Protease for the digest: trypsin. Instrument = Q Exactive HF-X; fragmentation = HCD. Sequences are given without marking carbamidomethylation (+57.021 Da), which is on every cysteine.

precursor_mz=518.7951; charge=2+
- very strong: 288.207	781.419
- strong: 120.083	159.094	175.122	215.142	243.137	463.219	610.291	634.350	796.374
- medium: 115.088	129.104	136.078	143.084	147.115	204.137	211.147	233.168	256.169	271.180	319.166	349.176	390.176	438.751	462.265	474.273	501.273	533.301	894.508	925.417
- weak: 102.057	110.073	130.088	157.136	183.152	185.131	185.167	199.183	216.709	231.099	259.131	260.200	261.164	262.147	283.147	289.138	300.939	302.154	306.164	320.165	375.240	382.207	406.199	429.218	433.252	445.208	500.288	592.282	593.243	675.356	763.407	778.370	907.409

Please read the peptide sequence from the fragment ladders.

For the precursor at m/z 518.7951 in charge state 2+, the neutral mass is 1035.576 Da.

Starting from water plus a proton (19.018), the y series reads from the C-terminus:
y1 147.115: +128.097 = K
y3 349.176: +202.061 = a gap that could be A + M, or D + S
y4 462.265: +113.089 = L/I
y5 533.301: +71.036 = A
y6 634.350: +101.049 = T
y7 781.419: +147.069 = F
y8 894.508: +113.089 = L/I
From the final y ion to the whole peptide (MH+): 142.07 = possibly A + A

Take a proton (1.007) as the start and read the b series from the N-terminus:
b2 143.084: +142.077 = possibly A + A
b3 256.169: +113.085 = L/I

Result: [gap 142.077]LFTAL[gap 202.061]K, incomplete where a mass is shown. Any L could be I.

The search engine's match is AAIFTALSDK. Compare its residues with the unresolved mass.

142.077 Da is AA, whose residues add up to 142.074.
202.061 Da is SD, whose residues add up to 202.059.
Its calculated mass is 1035.560 Da, and the precursor gives 1035.576.

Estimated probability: 99%
Annotation:
147.115,y1 +K
349.176,y3 +SD
462.265,y4 +L
533.301,y5 +A
634.350,y6 +T
781.419,y7 +F
894.508,y8 +I
143.084,b2 +AA
256.169,b3 +I
129.104,y1-H2O
130.088,y1-NH3
763.407,y7-H2O
382.207,y7-H2O(2+)
438.751,y8-H2O(2+)
474.273,y9-H2O(2+)
115.088,a2
302.154,int(FTA-H2O)
320.165,int(FTA)
433.252,int(AIFT)
120.083,immonium F